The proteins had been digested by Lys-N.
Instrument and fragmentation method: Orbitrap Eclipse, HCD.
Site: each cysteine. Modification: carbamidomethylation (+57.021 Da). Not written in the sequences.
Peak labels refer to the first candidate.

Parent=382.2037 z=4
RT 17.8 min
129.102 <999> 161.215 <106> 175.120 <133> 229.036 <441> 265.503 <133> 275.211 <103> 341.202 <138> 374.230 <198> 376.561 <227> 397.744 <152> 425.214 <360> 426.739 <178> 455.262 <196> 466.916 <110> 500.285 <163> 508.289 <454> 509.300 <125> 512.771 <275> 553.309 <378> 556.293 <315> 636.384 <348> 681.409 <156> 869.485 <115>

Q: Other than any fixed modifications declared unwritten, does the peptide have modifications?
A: No modification to report.

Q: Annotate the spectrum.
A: y1 +R = 175.120; y3 +SY = 425.214; y4 +K = 553.309; y5 +K = 681.409; y5^2+ = 341.202; y6^2+ +I = 397.744; y6^3+ = 265.503; y7^2+ +D = 455.262; y8^2+ +D = 512.771; y9^2+ +S = 556.293

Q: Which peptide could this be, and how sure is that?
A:
  KNATSDDIKKSYR [0.99]

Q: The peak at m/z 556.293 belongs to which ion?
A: The peak at m/z 556.293 comes from y9^2+, that is, the last 9 residues (SDDIKKSYR), charge 2+.

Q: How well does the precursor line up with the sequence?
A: The mass error is -2.6 ppm, as the calculated m/z is 382.2047.

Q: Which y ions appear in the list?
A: y1, y3, y4, y5, y6, y7, y8 and y9.

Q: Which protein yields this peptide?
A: DnaJ homolog subfamily C member 5 (DNAJC5, Q9H3Z4), residues 24 to 36.